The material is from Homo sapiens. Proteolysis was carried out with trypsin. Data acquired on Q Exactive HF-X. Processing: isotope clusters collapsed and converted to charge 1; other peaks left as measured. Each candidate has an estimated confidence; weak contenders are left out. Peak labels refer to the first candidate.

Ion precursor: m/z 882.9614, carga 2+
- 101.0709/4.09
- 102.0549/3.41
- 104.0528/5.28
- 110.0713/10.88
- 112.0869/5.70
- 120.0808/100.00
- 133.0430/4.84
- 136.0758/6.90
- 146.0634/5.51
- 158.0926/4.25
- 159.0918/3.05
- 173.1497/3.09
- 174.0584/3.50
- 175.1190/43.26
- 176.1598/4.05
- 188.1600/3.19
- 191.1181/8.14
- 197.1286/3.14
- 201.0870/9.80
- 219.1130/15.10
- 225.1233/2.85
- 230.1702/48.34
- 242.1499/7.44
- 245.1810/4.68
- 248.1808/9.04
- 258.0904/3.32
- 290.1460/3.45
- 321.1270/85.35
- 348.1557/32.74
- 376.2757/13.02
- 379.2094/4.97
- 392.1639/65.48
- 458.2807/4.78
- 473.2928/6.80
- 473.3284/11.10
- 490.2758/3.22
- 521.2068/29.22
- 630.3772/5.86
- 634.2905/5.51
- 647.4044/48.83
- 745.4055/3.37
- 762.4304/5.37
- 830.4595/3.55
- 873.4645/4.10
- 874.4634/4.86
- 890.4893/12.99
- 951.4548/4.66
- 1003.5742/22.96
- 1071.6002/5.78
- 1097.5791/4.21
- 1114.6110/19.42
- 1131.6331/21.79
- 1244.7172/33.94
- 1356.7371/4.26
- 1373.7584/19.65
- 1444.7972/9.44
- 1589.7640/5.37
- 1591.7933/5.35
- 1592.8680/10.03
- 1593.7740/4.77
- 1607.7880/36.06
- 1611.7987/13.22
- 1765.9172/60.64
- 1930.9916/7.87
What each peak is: y1 +R at 175.1190, y2 +D at 290.1460, y3 +K(+229.16) at 647.4044, y4 +D at 762.4304, y5 +Q at 890.4893, y6 +I at 1003.5742, y7 +Q at 1131.6331, y8 +I at 1244.7172, y9 +E at 1373.7584, y10 +A at 1444.7972, b1 +(+42.01)-M at 174.0584, b2 +F at 321.1270, b3 +A at 392.1639, b4 +E at 521.2068, b5 +I at 634.2905, y1-NH3 at 158.0926, y3-NH3 at 630.3772, y4-NH3 at 745.4055, y5-NH3 at 873.4645, y7-NH3 at 1114.6110, y9-NH3 at 1356.7371, a1 at 146.0634, internal-FA-CO at 191.1181, internal-AE at 201.0870, internal-FA at 219.1130, internal-IQ at 242.1499, internal-FAE at 348.1557, internal-DK(+229.16) at 473.2928, Q immonium at 101.0709, E immonium at 102.0549, M immonium at 104.0528, R-NH3 immonium at 112.0869, F immonium at 120.0808, tag ion at 230.1702
ID: (+42.01)-MFAEIQIQDK(+229.16)DR, near certain, 99%
Explained intensity: 73% | Bond coverage: 11 of 11 | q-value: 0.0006 | Source protein: All-trans-retinol dehydrogenase [NAD(+)] ADH7 (ADH7, P40394) | Location: 1-12 | Species: Homo sapiens | Order not shown by the fragments: none